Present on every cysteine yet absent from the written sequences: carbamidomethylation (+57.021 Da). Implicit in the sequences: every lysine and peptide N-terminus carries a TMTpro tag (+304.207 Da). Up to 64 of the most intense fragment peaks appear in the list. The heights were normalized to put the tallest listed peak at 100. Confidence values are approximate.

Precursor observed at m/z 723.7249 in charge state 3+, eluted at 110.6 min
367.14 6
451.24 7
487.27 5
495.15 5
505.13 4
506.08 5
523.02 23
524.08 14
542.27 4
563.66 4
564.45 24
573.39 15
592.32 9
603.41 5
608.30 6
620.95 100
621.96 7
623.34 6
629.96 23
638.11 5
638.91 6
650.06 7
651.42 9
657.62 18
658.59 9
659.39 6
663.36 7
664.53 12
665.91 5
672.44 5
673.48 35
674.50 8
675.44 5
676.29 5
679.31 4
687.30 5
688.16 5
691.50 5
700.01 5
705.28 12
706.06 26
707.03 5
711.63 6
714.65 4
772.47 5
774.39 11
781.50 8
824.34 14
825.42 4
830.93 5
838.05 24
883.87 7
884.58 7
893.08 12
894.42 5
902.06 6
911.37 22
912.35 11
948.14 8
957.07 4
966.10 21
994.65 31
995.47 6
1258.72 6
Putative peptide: LLALEEATLSTDLQQGY [90%]
Modified residues: only the fixed ones
Formula: C90[13C]7H158N20[15N]2O33
Monoisotopic mass: 2168.1537 Da
Error: -0.4 ppm
Bonds covered: 9 of 16
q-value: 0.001
From protein: E3 ubiquitin-protein ligase UBR4 (UBR4, Q5T4S7)
Taxon: Homo sapiens
Measured neutral mass: 2168.153 Da
Specificity: one end was not made by the enzyme
Residues the ladder does not order: L1-A7, T11-D12
Explained peaks: {"y3": 367.14, "y4": 495.15, "b7²⁺": 523.02, "b8-H2O²⁺": 564.45, "b8²⁺": 573.39, "y5": 608.30, "b9-H2O²⁺": 620.95, "b9²⁺": 629.96, "b10-H2O²⁺": 664.53, "b10²⁺": 673.48, "y6-H2O": 705.28, "b12²⁺": 781.50, "y7": 824.34, "y7 iso1": 825.42, "b13²⁺": 838.05, "b14-H2O²⁺": 893.08, "b14²⁺": 902.06, "y8": 911.37, "y8 iso1": 912.35, "b15²⁺": 966.10, "b16²⁺": 994.65, "b9": 1258.72}

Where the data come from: The sample was taken from Homo sapiens. Experimental condition: material: retina (macular punch inferior to fovea); mixed in multiplex: post-mortem interval 12 h and 18 h, 7 donors; fraction: high pH fraction 24% acetonitrile. Proteolysis was carried out with trypsin. Fragmentation by CID; spectra measured on Orbitrap Eclipse. The fragment scans are low resolution (about ±0.5 m/z).